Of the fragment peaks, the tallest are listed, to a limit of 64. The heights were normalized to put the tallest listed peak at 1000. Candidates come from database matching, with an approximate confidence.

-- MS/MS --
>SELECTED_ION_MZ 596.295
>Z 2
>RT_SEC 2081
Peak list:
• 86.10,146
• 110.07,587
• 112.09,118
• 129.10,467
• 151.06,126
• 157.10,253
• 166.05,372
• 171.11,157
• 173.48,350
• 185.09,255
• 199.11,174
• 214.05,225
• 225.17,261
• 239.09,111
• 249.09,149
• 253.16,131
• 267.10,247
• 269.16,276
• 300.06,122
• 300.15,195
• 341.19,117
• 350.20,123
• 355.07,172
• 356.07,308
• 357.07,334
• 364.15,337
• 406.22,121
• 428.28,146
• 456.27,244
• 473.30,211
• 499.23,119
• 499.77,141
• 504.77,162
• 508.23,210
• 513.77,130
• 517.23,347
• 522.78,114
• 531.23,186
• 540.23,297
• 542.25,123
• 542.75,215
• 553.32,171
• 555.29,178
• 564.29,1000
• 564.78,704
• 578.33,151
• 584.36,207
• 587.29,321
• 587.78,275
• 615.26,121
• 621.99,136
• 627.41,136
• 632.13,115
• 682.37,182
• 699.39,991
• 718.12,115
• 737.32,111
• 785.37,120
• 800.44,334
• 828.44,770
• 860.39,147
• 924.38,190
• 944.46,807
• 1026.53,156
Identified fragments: 166.05 is y1, 267.10 is y2, 364.15 is y3, 456.27 is b3, 584.36 is b4, 699.39 is b5, 350.20 is b5^2+, 828.44 is b6, 1026.53 is b8, 513.77 is b8^2+, 249.09 is y2-18, 300.15 is y3-64, 253.16 is b2-17, 682.37 is b5-17, 341.19 is b5-18^2+, 504.77 is b8-18^2+, 428.28 is a3, 800.44 is a6, 564.29 is precursor-64^2+, 587.29 is precursor-18^2+, 587.78 is precursor-17^2+, 86.10 is imm L/I, 112.09 is imm R-17
Putative peptide: RLWKDEPTM[+15.9949] [99%]
Modifications: oxidation on M9; Theoretical neutral mass: 1190.5754 Da; Neutral mass: 1190.575 Da

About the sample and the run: Origin (species): Homo sapiens. Sample conditions: run type: fraction series; strain: SK-N-MC expressing HLA-A*02:01; material: cells; health: Ewing sarcoma; treatment: interferon gamma; dose: 100 IU/mL; time: 24 h; extract: HLA class I peptides (bb7.2 immunoprecipitation); fraction: 8. Digestion: none; peptides measured without protease treatment. Measured on Orbitrap Fusion (HCD).